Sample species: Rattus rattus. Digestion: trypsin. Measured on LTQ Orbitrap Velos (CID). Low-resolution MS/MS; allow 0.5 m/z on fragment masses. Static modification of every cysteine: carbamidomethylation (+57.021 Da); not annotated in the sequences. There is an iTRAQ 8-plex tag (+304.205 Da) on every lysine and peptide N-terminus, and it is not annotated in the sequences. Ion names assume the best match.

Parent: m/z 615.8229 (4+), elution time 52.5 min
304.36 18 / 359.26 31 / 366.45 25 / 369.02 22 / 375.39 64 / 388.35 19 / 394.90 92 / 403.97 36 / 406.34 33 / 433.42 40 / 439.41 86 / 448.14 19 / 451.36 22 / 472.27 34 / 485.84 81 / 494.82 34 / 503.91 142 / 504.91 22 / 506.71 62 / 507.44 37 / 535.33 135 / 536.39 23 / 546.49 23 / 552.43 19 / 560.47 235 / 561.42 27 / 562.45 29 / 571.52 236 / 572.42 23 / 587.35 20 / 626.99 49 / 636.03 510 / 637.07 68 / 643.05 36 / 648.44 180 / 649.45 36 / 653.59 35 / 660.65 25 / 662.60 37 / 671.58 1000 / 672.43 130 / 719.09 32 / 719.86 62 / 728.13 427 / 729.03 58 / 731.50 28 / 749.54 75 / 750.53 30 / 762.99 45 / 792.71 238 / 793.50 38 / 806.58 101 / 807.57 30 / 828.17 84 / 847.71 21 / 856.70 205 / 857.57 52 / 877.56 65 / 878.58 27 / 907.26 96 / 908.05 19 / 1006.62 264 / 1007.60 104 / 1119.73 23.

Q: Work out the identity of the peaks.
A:
636.03 y7++
671.58 y8++ +A
728.13 y9++ +I
485.84 y9+++
792.71 y10++ +E
828.17 y11++ +A
856.70 y12++ +G
907.26 y13++ +T
406.34 b1 +T
535.33 b2 +E
648.44 b3 +I
749.54 b4 +T
806.58 b5 +G
877.56 b6 +A
439.41 b6++
1006.62 b7 +E
503.91 b7++
1119.73 b8 +I
560.47 b8++
731.50 b4-H2O
571.52 y6++ or y12+++
536.39 b2 isotope
649.45 b3 isotope
750.53 b4 isotope
807.57 b5 isotope
878.58 b6 isotope
1007.60 b7 isotope

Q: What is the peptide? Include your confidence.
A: TEITGAEIAEEM[Oxidation]EKER
Reliability: high, 99%

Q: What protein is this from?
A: Arf-GAP with SH3 domain, ANK repeat and PH domain-containing protein 1 (Asap1, Q1AAU6, Rattus norvegicus), residues 196 to 211.